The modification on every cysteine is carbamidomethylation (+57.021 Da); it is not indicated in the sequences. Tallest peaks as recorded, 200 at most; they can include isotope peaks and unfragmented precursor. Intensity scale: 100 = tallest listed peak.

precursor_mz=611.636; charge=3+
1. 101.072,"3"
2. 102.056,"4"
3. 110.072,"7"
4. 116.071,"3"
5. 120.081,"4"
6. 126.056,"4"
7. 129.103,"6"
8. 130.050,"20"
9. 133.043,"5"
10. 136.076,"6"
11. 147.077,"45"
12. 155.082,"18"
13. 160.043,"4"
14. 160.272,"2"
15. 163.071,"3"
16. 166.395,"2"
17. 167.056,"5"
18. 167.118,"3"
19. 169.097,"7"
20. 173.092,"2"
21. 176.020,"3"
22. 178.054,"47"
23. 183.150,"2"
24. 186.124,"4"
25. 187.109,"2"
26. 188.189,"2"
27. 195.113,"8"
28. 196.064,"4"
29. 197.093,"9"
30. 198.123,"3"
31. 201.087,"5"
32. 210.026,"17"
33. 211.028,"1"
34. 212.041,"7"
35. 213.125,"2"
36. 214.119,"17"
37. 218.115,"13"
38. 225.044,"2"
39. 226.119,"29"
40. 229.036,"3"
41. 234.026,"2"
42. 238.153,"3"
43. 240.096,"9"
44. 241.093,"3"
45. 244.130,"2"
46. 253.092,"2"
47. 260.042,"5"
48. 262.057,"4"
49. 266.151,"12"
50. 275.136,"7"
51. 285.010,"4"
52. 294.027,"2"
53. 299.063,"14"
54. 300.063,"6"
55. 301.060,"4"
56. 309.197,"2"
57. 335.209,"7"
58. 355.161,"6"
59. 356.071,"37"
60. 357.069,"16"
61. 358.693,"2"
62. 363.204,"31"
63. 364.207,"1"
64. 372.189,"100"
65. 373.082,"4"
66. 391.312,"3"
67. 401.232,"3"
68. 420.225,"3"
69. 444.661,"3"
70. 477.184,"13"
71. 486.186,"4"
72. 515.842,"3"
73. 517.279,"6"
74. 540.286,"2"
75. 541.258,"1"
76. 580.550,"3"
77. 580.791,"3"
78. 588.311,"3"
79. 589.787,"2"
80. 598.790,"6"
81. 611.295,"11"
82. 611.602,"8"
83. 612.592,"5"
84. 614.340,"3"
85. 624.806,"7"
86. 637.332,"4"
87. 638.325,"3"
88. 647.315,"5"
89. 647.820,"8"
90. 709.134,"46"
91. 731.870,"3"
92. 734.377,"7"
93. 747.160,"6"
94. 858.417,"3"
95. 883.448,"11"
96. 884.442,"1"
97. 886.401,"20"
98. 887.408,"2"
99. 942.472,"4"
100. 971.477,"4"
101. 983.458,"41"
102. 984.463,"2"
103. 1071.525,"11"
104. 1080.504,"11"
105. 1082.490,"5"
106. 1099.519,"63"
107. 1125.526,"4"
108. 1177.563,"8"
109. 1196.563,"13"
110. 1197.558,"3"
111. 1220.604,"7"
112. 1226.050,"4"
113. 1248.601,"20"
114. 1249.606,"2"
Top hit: VNPFRPGDSEPPPAPGAQ
ID confidence: 99%
Other candidates: none
Modifications: none
Formula: C81H121N23O26
Theoretical neutral mass: 1831.8853 Da
Explained intensity: 45%
Bond coverage: 10 of 17
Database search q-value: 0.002
Protein's organism: Homo sapiens
Precursor neutral mass: 1831.886 Da
Order not shown by the fragments: V1-N2, P3-R5, P6-D8, S9-E10, P13-A14
Peaks accounted for: 147.077 y1; 218.115 y2; 275.136 y3; 372.189 y4; 637.332 y7; 734.377 y8; 214.119 b2; 614.340 b5; 883.448 b8; 1099.519 b10; 1196.563 b11; 598.790 b11++; 647.315 b12++; 130.050 y1-NH3; 201.087 y2-NH3; 355.161 y4-NH3; 858.417 y17-H2O++; 197.093 b2-NH3; 1082.490 b10-NH3; 541.258 b10-H2O++; 589.787 b11-H2O++; 186.124 a2; 1071.525 a10; 226.119 int(APG); 266.151 int(PPA); 363.204 int(PPPA); 401.232 int(PFR); 420.225 int(PPAPG); 486.186 int(PGDSE); 517.279 int(PPPAPG); 101.072 immonium Q; 102.056 immonium E; 120.081 immonium F; 364.207 int(PPPA) 13C; 1197.558 b11 13C

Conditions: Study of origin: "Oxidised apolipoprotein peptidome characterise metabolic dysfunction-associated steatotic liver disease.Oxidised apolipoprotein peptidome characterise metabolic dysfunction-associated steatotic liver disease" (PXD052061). Sample source (organism): Homo sapiens. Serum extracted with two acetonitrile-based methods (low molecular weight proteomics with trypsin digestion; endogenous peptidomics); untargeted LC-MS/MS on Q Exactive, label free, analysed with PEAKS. Conditions of this sample: material: serum. Enzyme: none (no digestion step). Source instrument: Q Exactive.